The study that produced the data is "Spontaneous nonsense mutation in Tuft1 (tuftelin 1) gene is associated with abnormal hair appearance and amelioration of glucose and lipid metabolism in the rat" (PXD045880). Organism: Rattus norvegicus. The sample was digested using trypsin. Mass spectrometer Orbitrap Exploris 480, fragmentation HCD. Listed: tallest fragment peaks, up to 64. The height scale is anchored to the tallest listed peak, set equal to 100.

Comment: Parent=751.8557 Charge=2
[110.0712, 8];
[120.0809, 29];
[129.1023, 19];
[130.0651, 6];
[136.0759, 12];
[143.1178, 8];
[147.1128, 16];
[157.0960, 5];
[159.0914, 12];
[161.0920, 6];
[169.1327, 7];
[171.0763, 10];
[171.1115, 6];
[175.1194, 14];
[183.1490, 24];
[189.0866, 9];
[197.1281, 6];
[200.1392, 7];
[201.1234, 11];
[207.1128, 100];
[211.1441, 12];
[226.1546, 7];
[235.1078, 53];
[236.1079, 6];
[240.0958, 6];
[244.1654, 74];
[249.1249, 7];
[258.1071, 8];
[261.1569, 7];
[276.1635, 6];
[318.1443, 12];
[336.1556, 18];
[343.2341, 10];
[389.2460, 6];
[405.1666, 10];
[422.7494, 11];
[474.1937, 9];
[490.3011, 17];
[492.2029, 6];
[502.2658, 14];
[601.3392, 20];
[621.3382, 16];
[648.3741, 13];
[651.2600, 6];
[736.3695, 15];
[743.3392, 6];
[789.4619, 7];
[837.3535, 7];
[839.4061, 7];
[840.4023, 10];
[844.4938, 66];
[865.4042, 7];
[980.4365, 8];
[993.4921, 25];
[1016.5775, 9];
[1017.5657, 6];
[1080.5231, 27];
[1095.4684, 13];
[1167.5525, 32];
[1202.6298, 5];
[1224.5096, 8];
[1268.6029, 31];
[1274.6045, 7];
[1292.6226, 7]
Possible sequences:
  SFTSSC(mmts)PVSAFVPK [0.99]
Molecular formula: C67H103N15O20S2
Calculated monoisotopic mass: 1501.6945 Da
Precursor error: +1.5 ppm
Matched intensity: 66%
Bond coverage: 10 of 13
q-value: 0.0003
Species: Rattus norvegicus
Precursor neutral mass: 1501.697 Da
Order taken from the database: S1-F2, P7-V8, S9-A10
Peak identities:
120.0809: immonium F
129.1023: y1-H2O
147.1128: y1
161.0920: int TS-CO
169.1327: int PV-CO
171.0763: int TS-H2O
189.0866: int TS
197.1281: int PV
207.1128: a2
226.1546: y2-H2O
235.1078: b2
244.1654: y2
249.1249: int FT
318.1443: b3-H2O
336.1556: b3
343.2341: y3
422.7494: y8^2
490.3011: y4
502.2658: int PVSAF
601.3392: int PVSAFV
648.3741: y6
743.3392: precursor-NH3^2
844.4938: y8
993.4921: y9
1080.5231: y10
1167.5525: y11
1268.6029: y12